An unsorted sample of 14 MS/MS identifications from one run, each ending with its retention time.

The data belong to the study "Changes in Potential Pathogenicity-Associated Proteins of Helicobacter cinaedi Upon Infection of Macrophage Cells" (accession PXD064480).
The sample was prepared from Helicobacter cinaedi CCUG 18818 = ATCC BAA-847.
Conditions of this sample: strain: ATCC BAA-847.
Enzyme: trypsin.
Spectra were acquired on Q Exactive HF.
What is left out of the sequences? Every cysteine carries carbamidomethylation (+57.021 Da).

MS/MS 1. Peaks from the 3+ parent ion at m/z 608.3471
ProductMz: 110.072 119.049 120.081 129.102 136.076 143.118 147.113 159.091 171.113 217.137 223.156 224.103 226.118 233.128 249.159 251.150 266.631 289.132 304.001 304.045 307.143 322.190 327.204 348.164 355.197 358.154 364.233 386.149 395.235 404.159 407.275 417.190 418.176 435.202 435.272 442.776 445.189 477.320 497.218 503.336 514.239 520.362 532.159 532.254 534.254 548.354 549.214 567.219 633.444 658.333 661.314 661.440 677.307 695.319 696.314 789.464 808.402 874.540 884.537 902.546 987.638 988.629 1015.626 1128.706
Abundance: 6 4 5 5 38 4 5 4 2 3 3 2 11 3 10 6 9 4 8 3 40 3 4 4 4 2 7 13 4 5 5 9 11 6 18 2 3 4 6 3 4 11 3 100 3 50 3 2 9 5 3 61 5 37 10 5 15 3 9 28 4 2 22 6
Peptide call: IALHLLPSGILYPQCK
Assignment confidence: 0.99
Peak annotations: immonium H = 110.072, y1-H2O = 129.102, immonium Y = 136.076, int. GI-CO = 143.118, y1 = 147.113, int. GI = 171.113, int. LH-CO = 223.156, int. PQ = 226.118, int. LH = 251.150, y4^2 = 266.631, y2-H2O = 289.132, y2 = 307.143, int. ALH = 322.190, y5^2 = 348.164, int. LPSG = 355.197, int. LHL = 364.233, int. PQC = 386.149, a4 = 407.275, y3-H2O = 417.190, y3-NH3 = 418.176, y3 = 435.202, b4 = 435.272, b9-H2O^2 = 442.776, int. LHLL = 477.320, a5 = 520.362, y4 = 532.254, b5 = 548.354, int. YPQC = 549.214, a6 = 633.444, b6 = 661.440, y5 = 695.319, y6 = 808.402, b9-H2O = 884.537, b9 = 902.546, a10 = 987.638, b10 = 1015.626, b11 = 1128.706
RT (min): 111.3

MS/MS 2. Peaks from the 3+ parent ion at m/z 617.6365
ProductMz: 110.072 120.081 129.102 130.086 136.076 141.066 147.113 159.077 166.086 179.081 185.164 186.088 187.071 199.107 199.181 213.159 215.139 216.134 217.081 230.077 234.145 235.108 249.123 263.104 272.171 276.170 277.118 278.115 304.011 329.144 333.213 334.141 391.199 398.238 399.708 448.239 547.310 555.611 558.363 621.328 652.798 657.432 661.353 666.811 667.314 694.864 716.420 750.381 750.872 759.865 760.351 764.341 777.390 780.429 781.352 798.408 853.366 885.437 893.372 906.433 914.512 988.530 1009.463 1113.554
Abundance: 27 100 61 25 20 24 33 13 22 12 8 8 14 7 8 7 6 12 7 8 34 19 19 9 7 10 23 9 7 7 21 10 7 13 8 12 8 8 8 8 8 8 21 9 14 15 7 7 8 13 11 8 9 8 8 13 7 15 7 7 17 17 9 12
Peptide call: ADFEFKDLSHNVDVSK
Assignment confidence: 0.99
Peak annotations: immonium H = 110.072, immonium F = 120.081, y1-H2O = 129.102, y1-NH3 = 130.086, y1 = 147.113, a2 = 159.077, b2 = 187.071, y2-H2O = 216.134, y2 = 234.145, int. DF-CO = 235.108, int. FE-CO = 249.123, int. DF = 263.104, int. FK = 276.170, int. FE = 277.118, int. NVD = 329.144, y3 = 333.213, b3 = 334.141, y7-NH3^2 = 391.199, y7^2 = 399.708, y4 = 448.239, y5 = 547.310, y14^3 = 555.611, y11^2 = 621.328, b11^2 = 652.798, y6 = 661.353, y12^2 = 694.864, y13-H2O^2 = 750.381, y13-NH3^2 = 750.872, y7 = 798.408, b7 = 853.366, y8 = 885.437, y10 = 1113.554
RT (min): 75.4

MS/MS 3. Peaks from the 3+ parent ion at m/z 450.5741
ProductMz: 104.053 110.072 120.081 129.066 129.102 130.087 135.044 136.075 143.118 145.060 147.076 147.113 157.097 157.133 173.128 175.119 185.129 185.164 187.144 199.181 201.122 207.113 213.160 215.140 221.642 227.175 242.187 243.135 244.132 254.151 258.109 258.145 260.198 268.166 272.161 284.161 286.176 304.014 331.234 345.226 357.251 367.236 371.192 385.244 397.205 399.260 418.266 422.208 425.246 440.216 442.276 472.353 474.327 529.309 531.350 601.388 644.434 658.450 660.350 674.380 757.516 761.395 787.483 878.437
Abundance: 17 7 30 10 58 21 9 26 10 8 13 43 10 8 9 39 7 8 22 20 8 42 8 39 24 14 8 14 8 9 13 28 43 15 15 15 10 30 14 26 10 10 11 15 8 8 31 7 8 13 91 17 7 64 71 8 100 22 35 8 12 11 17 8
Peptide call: SSTLSLTMSPAVR
Assignment confidence: 0.99
Peak annotations: immonium M = 104.053, a2 = 147.076, y1 = 175.119, y4^2 = 221.642, b3-H2O = 258.109, int. PAV = 268.166, y3 = 345.226, b4-H2O = 371.192, y4-NH3 = 425.246, y4 = 442.276, y5 = 529.309, y6 = 660.350, y7 = 761.395
Apparently also in the isolation window: VASLLSLAK/2 at m/z 451.29, with y1 = 147.113, b3 = 258.145, y3 = 331.234, y4 = 418.266, y5 = 531.350, y6 = 644.434
RT (min): 81.5

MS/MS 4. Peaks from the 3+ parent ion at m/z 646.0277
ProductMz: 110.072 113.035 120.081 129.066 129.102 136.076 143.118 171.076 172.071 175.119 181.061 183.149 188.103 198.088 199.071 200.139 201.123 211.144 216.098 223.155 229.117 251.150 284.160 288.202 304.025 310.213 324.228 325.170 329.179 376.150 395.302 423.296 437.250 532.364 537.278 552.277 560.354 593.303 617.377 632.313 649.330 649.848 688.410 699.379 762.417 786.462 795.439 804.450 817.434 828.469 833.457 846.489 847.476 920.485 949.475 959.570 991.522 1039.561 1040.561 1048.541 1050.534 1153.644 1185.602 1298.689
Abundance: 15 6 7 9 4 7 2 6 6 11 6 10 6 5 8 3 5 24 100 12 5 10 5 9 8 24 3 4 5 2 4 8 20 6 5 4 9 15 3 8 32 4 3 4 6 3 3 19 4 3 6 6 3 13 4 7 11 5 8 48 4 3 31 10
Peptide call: TNIPLVLHGASAIPDYVR
Assignment confidence: 0.99
Peak annotations: immonium H = 110.072, int. GA = 129.066, immonium Y = 136.076, y1 = 175.119, int. IP-CO = 183.149, a2 = 188.103, b2-H2O = 198.088, b2-NH3 = 199.071, int. IP = 211.144, b2 = 216.098, int. LH-CO = 223.155, int. LH = 251.150, int. PLV = 310.213, int. IPL = 324.228, y5^2 = 325.170, b3 = 329.179, int. PDY = 376.150, int. IPLV = 423.296, y3 = 437.250, y4 = 552.277, int. PLVLH = 560.354, y11^2 = 593.303, int. PLVLHG = 617.377, y5-NH3 = 632.313, y5 = 649.330, y12^2 = 649.848, y13^2 = 699.379, y6 = 762.417, y15-H2O^2 = 795.439, y15^2 = 804.450, y7 = 833.457, y8 = 920.485, y9 = 991.522, y10 = 1048.541, y11 = 1185.602, y12 = 1298.689
RT (min): 106.3

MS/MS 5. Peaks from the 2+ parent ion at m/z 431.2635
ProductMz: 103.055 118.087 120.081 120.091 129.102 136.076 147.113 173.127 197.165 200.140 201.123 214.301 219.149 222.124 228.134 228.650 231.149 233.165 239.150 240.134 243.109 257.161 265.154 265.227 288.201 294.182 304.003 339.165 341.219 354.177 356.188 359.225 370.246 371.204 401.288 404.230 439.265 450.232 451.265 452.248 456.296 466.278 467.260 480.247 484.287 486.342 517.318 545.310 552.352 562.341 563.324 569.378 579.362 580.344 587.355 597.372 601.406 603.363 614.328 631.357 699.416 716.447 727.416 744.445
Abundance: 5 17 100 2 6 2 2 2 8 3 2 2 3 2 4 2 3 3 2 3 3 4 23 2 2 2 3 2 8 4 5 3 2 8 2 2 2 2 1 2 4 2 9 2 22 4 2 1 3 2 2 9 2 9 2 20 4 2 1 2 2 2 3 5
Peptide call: KQNLLFV
Assignment confidence: 0.99
Peak annotations: y1 = 118.087, immonium F = 120.081, int. NL-CO = 200.140, int. NL = 228.134, b2-H2O = 239.150, b2-NH3 = 240.134, int. QN = 243.109, b2 = 257.161, y2 = 265.154, int. NLL = 341.219, b3-NH3 = 354.177, b3 = 371.204, a4 = 456.296, b4-H2O = 466.278, b4-NH3 = 467.260, b4 = 484.287, a5 = 569.378, b5-H2O = 579.362, b5-NH3 = 580.344, b5 = 597.372, a6 = 716.447, b6-NH3 = 727.416, b6 = 744.445
RT (min): 82.9

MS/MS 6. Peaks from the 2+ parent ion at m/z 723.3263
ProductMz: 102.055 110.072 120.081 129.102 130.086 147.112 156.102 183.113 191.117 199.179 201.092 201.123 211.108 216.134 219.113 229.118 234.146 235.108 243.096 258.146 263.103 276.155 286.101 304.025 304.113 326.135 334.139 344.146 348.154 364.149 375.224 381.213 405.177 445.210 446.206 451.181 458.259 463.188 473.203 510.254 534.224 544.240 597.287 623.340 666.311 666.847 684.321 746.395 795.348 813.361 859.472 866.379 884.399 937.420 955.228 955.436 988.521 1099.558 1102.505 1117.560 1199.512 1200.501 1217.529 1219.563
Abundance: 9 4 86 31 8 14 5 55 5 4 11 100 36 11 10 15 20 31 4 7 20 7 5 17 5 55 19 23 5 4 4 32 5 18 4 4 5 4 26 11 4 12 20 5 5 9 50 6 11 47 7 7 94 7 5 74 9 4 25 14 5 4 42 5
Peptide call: EVDFAAESSEFSK
Assignment confidence: 0.99
Peak annotations: a1 = 102.055, immonium F = 120.081, y1-H2O = 129.102, y1-NH3 = 130.086, y1 = 147.112, int. FA-CO = 191.117, a2 = 201.123, b2-H2O = 211.108, y2-H2O = 216.134, int. FA = 219.113, b2 = 229.118, y2 = 234.146, int. FS = 235.108, int. DF = 263.103, int. ESS-H2O = 286.101, int. ESS = 304.113, b3-H2O = 326.135, int. DFA = 334.139, b3 = 344.146, int. SEF = 364.149, y3 = 381.213, int. DFAA = 405.177, int. SSEF = 451.181, b4-H2O = 473.203, y4 = 510.254, b5-H2O = 544.240, y5 = 597.287, y6-H2O = 666.311, y6 = 684.321, y7-H2O = 795.348, y7 = 813.361, y8 = 884.399, y9-H2O = 937.420, y9 = 955.436, y10 = 1102.505, y11-H2O = 1199.512, y11-NH3 = 1200.501, y11 = 1217.529
Apparently also in the isolation window: LSKEELEEIVEK/2 at m/z 723.39, with y2 = 276.155, y3 = 375.224, b4 = 458.259, y6 = 746.395, y7 = 859.472, y8 = 988.521, y9 = 1117.560
RT (min): 79.0

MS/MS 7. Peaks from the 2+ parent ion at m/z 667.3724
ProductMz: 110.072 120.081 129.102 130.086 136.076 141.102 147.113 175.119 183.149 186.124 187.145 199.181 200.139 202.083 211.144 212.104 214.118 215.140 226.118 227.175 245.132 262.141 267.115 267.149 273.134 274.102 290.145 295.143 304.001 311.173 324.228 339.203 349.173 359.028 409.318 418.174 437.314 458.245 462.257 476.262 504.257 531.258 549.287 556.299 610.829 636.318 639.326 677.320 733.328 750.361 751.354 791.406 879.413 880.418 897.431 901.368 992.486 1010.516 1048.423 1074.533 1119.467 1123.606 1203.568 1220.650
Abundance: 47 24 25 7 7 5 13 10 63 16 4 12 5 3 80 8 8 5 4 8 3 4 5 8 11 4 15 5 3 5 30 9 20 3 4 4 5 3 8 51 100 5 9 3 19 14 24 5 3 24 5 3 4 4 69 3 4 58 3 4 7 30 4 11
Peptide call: IPLIFNSSISDK
Assignment confidence: 0.99
Peak annotations: immonium F = 120.081, y1-H2O = 129.102, y1-NH3 = 130.086, y1 = 147.113, a2 = 183.149, int. LI-CO = 199.181, int. NS = 202.083, b2 = 211.144, int. LI = 227.175, y2 = 262.141, b3 = 324.228, y3 = 349.173, a4 = 409.318, b4 = 437.314, y4 = 462.257, y5 = 549.287, y11^2 = 610.829, y6 = 636.318, y7-NH3 = 733.328, y7 = 750.361, y8-H2O = 879.413, y8-H2O iso1 = 880.418, y8 = 897.431, y9 = 1010.516, y10 = 1123.606, y11 = 1220.650
RT (min): 101.9

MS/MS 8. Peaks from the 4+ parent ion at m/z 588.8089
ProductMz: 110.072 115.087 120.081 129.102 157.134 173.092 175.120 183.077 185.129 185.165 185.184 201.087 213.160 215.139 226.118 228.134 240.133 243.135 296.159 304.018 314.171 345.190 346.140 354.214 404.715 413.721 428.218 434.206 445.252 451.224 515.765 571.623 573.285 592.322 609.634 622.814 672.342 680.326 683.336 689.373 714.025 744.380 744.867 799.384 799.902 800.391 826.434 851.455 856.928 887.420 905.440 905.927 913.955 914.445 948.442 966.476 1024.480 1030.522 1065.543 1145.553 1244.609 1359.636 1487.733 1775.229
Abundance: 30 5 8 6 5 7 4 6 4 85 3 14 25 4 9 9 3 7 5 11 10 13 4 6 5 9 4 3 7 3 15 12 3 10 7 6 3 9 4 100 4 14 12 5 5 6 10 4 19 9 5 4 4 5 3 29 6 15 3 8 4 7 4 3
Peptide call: VLEAINPQKDVDGFHPFNVGR
Assignment confidence: 0.99
Peak annotations: immonium H = 110.072, immonium F = 120.081, int. AI-CO = 157.134, int. EA-CO = 173.092, y1 = 175.120, int. EA-H2O = 183.077, int. AI = 185.129, a2 = 185.165, int. EA = 201.087, b2 = 213.160, int. LE-CO = 215.139, int. PQ = 226.118, int. IN = 228.134, int. LE = 243.135, int. LEA-H2O = 296.159, int. LEA = 314.171, y6^2 = 345.190, int. PQK = 354.214, y7^2 = 413.721, int. EAIN = 428.218, y4 = 445.252, y9^2 = 515.765, y15^3 = 571.623, y10^2 = 573.285, y5 = 592.322, y16^3 = 609.634, y11^2 = 622.814, y6-NH3 = 672.342, y12^2 = 680.326, int. PQKDVD = 683.336, y6 = 689.373, y19^3 = 714.025, y13^2 = 744.380, y7 = 826.434, y15^2 = 856.928, y16-NH3^2 = 905.440, y16^2 = 913.955, y9 = 1030.522, y10 = 1145.553, y11 = 1244.609, y12 = 1359.636, y13 = 1487.733
RT (min): 96.5

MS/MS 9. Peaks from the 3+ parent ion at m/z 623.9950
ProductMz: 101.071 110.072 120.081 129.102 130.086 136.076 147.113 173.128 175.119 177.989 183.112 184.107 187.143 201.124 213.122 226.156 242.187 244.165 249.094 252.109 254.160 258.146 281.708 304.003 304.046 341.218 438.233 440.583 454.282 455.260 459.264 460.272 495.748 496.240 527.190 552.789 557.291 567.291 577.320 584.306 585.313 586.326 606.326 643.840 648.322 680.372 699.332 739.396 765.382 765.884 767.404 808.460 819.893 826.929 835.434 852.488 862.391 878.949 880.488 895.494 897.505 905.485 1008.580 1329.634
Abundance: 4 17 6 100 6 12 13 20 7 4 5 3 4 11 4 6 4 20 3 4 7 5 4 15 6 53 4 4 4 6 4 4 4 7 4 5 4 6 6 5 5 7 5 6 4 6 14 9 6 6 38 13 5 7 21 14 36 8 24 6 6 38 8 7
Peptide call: LSPRPSELKYDENPPK
Assignment confidence: 0.99
Peak annotations: y1-H2O = 129.102, y1-NH3 = 130.086, immonium Y = 136.076, y1 = 147.113, a2 = 173.128, b2-H2O = 183.112, b2 = 201.124, y2-H2O = 226.156, int. LK = 242.187, y2 = 244.165, int. PR = 254.160, y3 = 341.218, y4-NH3 = 438.233, b4 = 454.282, y4 = 455.260, y8^2 = 495.748, y14^3 = 557.291, int. PRPSE = 567.291, b10-H2O^2 = 577.320, y5 = 584.306, b10^2 = 586.326, b11^2 = 643.840, int. PRPSEL = 680.372, y6 = 699.332, b13^2 = 765.382, b13^2 iso1 = 765.884, b7 = 767.404, y14^2 = 835.434, a8 = 852.488, y7 = 862.391, y15^2 = 878.949, b8 = 880.488, b9 = 1008.580
RT (min): 47.2

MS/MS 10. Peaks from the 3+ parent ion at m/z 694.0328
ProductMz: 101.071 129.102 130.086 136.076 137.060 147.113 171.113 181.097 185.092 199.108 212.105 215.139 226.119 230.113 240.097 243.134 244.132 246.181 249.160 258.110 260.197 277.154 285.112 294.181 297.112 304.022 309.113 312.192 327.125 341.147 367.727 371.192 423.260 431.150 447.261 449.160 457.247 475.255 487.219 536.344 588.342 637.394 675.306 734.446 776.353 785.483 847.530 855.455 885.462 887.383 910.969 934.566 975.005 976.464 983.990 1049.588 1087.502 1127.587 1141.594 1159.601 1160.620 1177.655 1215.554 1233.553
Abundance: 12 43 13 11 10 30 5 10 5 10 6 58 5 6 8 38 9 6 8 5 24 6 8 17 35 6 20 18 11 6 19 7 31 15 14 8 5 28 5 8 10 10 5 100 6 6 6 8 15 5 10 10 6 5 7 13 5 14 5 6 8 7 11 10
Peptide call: IEQTSTDKQDSIPTIYIK
Assignment confidence: 0.99
Peak annotations: immonium Q = 101.071, y1-H2O = 129.102, y1-NH3 = 130.086, immonium Y = 136.076, y1 = 147.113, int. PT-CO = 171.113, int. PT-H2O = 181.097, int. PT = 199.108, int. QT-H2O = 212.105, a2 = 215.139, int. QT = 230.113, int. EQ-H2O = 240.097, b2 = 243.134, int. DK = 244.132, int. IY-CO = 249.160, int. EQ = 258.110, y2 = 260.197, int. IY = 277.154, int. IPT-H2O = 294.181, int. IPT = 312.192, y6^2 = 367.727, b3 = 371.192, y3 = 423.260, int. PTIY = 475.255, y4 = 536.344, int. PTIYI = 588.342, y5 = 637.394, y6 = 734.446, y7 = 847.530, y15^2 = 855.455, y16-NH3^2 = 910.969, y8 = 934.566, y17-H2O^2 = 975.005, y9 = 1049.588, y10-NH3 = 1160.620, y10 = 1177.655, b11-H2O = 1215.554, b11 = 1233.553
RT (min): 76.3

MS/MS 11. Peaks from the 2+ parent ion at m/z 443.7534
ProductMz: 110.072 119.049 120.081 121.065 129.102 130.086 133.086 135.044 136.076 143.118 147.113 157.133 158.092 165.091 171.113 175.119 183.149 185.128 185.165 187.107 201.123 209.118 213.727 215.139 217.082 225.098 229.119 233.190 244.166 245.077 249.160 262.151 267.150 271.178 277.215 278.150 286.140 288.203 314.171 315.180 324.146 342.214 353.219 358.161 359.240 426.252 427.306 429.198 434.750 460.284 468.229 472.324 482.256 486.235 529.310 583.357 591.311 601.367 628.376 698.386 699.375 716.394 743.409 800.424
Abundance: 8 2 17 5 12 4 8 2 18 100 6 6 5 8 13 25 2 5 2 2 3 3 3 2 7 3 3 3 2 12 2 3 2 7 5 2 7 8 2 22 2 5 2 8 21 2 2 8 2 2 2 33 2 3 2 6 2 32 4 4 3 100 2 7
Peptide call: GIDELAIR
Assignment confidence: 0.99
Peak annotations: a2 = 143.118, int. LA-CO = 157.133, y1-NH3 = 158.092, b2 = 171.113, y1 = 175.119, int. LA = 185.128, int. ID-CO = 201.123, int. DE-CO = 217.082, int. ID = 229.119, int. DE = 245.077, y2-NH3 = 271.178, b3 = 286.140, y2 = 288.203, int. ELA = 314.171, y3-NH3 = 342.214, int. IDE = 358.161, y3 = 359.240, int. DELA = 429.198, prec-H2O^2 = 434.750, y4 = 472.324, y5-H2O = 583.357, y5 = 601.367, y6-H2O = 698.386, y6 = 716.394
RT (min): 69.3

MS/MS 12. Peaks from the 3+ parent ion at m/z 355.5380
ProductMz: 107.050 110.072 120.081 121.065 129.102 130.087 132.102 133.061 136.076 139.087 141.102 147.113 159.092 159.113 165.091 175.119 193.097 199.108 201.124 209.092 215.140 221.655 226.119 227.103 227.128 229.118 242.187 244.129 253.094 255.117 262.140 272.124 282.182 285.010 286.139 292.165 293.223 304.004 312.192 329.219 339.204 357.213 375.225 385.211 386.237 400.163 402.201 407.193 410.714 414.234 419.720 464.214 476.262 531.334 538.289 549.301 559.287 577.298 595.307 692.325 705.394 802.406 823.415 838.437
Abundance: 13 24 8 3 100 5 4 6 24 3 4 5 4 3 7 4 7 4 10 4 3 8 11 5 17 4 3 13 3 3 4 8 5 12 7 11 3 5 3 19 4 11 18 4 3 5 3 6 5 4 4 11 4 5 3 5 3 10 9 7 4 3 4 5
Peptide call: IKDLGYKDI
Assignment confidence: 0.99
Peak annotations: y1 = 132.102, immonium Y = 136.076, y2-H2O = 229.118, b2 = 242.187, int. DLG = 286.139, a3 = 329.219, b3-H2O = 339.204, b3 = 357.213, y3 = 375.225, int. YKD = 407.193, int. KDLG = 414.234, int. GYKD = 464.214, y8^2 = 476.262, y4 = 538.289, y5-H2O = 577.298, y5 = 595.307, y7 = 823.415
RT (min): 53.5

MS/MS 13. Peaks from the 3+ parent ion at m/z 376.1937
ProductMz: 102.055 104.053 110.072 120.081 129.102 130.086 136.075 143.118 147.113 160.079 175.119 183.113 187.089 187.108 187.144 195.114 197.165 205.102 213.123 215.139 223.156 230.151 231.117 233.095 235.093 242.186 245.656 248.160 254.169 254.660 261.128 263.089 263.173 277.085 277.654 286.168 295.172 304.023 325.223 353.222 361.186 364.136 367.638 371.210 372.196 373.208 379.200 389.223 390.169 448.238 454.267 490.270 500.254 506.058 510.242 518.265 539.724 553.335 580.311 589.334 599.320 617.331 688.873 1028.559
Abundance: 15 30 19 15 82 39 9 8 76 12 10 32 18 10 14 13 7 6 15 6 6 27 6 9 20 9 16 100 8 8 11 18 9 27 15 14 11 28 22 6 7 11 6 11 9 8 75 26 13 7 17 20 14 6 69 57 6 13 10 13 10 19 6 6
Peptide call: KLM[Oxidation]EVMMTK
Assignment confidence: 0.99
Peak annotations: immonium E = 102.055, immonium M = 104.053, y1-H2O = 129.102, y1-NH3 = 130.086, y1 = 147.113, b3^2 = 195.114, int. MT-CO = 205.102, y2-H2O = 230.151, int. VM = 231.117, int. MT = 233.095, int. MM-CO = 235.093, b2 = 242.186, y2 = 248.160, int. LM[Oxidation] = 261.128, int. MM = 263.089, int. M[Oxidation]E = 277.085, b3-CH4SO = 325.223, y3-H2O = 361.186, int. MMT = 364.136, b3-H2O = 371.210, b3-NH3 = 372.196, y3 = 379.200, b3 = 389.223, int. LM[Oxidation]E = 390.169, b4-CH4SO = 454.267, a4 = 490.270, b4-H2O = 500.254, y4 = 510.242, b4 = 518.265, b5-CH4SO = 553.335, a5 = 589.334, b5-H2O = 599.320, b5 = 617.331
RT (min): 41.1

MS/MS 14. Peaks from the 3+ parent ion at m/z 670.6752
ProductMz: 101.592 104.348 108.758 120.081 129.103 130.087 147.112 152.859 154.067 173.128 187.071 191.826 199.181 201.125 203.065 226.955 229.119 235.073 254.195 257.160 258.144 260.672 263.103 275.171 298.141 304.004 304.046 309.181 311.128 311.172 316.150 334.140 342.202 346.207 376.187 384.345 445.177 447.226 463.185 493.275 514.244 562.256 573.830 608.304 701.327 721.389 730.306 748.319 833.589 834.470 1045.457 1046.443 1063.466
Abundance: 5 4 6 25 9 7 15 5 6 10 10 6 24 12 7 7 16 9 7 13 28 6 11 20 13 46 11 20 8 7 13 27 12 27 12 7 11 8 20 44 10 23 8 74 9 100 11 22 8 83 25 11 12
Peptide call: LDSM[Oxidation]VGELDSILLDFAQK
Assignment confidence: 0.99
Peak annotations: immonium F = 120.081, y1-H2O = 129.103, y1-NH3 = 130.087, y1 = 147.112, int. GE = 187.071, a2 = 201.125, int. DS = 203.065, b2 = 229.119, int. SM[Oxidation] = 235.073, y2-H2O = 257.160, y2-NH3 = 258.144, int. DF = 263.103, y2 = 275.171, b3-H2O = 298.141, b3 = 316.150, int. SM[Oxidation]V = 334.140, int. LLD = 342.202, y3 = 346.207, int. LDF = 376.187, b4-H2O = 445.177, int. LDFA = 447.226, b4 = 463.185, y4 = 493.275, b5 = 562.256, y5 = 608.304, y6 = 721.389, b7-H2O = 730.306, b7 = 748.319, y7 = 834.470, b10-H2O = 1045.457, b10 = 1063.466
RT (min): 124.6